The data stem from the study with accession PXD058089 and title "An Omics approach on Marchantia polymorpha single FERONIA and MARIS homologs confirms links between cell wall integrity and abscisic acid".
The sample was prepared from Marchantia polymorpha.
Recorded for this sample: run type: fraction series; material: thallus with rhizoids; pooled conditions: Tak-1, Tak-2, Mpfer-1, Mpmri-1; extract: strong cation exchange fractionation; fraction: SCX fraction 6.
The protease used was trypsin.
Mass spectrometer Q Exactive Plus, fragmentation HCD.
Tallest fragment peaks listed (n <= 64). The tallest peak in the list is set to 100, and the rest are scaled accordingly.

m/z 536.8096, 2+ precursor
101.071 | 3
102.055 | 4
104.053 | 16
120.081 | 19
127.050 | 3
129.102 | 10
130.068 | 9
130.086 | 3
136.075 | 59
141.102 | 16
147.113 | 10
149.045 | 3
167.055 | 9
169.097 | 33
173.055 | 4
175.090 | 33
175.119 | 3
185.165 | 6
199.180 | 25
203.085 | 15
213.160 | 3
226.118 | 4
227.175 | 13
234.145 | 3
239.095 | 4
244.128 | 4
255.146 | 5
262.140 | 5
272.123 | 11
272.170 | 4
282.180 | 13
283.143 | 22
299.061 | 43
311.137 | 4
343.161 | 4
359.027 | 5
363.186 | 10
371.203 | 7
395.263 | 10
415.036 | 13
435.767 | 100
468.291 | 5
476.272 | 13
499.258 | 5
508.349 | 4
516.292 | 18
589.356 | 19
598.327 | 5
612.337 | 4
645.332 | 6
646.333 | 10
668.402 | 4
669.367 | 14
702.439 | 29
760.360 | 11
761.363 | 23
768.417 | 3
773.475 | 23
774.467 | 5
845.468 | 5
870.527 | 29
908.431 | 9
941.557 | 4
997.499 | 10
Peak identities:
| m/z | ion |
|---|---|
| 147.113 | y1 +K |
| 262.140 | y2 +D |
| 363.186 | y3 +T |
| 476.272 | y4 +L |
| 589.356 | y5 +I |
| 702.439 | y6 +I |
| 773.475 | y7 +A |
| 870.527 | y8 +P |
| 435.767 | y8^2 |
| 941.557 | y9 +A |
| 203.085 | b2 +MA |
| 129.102 | y1-H2O |
| 130.086 | y1-NH3 |
| 244.128 | y2-H2O |
| 175.090 | a2 |
| 282.180 | int(PAI) |
| 395.263 | int(PAII) |
| 508.349 | int(PAIIL) |
| 104.053 | imm M |
Putative peptide: MAPAIILTDK (99%)
Mods: none | Molecular formula: C48H85N11O14S | Precursor error: +4.5 ppm | Share of listed intensity explained: 42% | Organism: Marchantia polymorpha | Neutral mass: 1071.605 Da